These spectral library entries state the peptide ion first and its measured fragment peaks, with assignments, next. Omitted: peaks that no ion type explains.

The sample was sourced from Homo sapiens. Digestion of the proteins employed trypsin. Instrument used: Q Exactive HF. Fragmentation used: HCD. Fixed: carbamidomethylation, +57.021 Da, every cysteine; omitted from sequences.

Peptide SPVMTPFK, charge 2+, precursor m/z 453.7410
104.053	455	immonium M
120.081	999	immonium F
129.102	221	y1-H2O
130.086	119	y1-NH3
147.113	255	y1
157.097	260	a2
185.091	147	b2
294.181	48	y2
391.233	239	y3
410.225	156	y7 2+
492.284	70	y4
623.323	143	y5
722.388	139	y6
ID confidence: very high

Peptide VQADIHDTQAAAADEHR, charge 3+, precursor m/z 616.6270
101.071	213	immonium Q
110.071	434	immonium H
175.119	999	y1
200.138	162	a2
211.107	292	b2-NH3
228.134	953	b2
312.177	324	y2
349.666	130	y6 2+
441.221	326	y3
556.246	227	y4
627.284	481	y5
661.298	318	y12 2+
698.321	633	y6
717.837	173	y13 2+
769.358	381	y7
810.871	485	y15 2+
840.396	328	y8
866.391	186	y16-NH3 2+
1069.504	158	y10
1184.528	171	y11
ID confidence: very high

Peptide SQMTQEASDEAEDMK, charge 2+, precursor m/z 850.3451
101.071	59	immonium Q
104.053	56	immonium M
129.102	60	y1-H2O
130.087	33	y1-NH3
147.113	88	y1
188.103	31	a2
198.087	33	b2-H2O
199.071	81	b2-NH3
205.101	32	internal-MT-CO
216.098	999	b2
230.114	69	internal-TQ
233.096	64	internal-MT
258.109	39	internal-QE
278.153	138	y2
316.114	23	internal-DEA
329.145	21	internal-QEA
343.143	46	internal-QMT-H2O
347.138	137	b3
359.156	32	internal-TQE
361.154	51	internal-QMT
393.180	96	y3
430.177	65	b4-H2O
431.164	28	b4-NH3
448.190	57	b4
490.195	32	internal-MTQE
522.223	67	y4
593.259	89	y5
617.750	30	y11-H2O 2+
687.275	24	b6-H2O
704.288	26	y6-H2O
705.288	33	b6
722.301	78	y6
733.795	21	y13-H2O 2+
837.329	64	y7
924.361	160	y8
995.399	216	y9
1106.429	45	y10-H2O
1124.442	152	y10
1235.480	88	y11-NH3
1252.500	58	y11
1353.547	120	y12
1484.598	61	y13
ID confidence: very high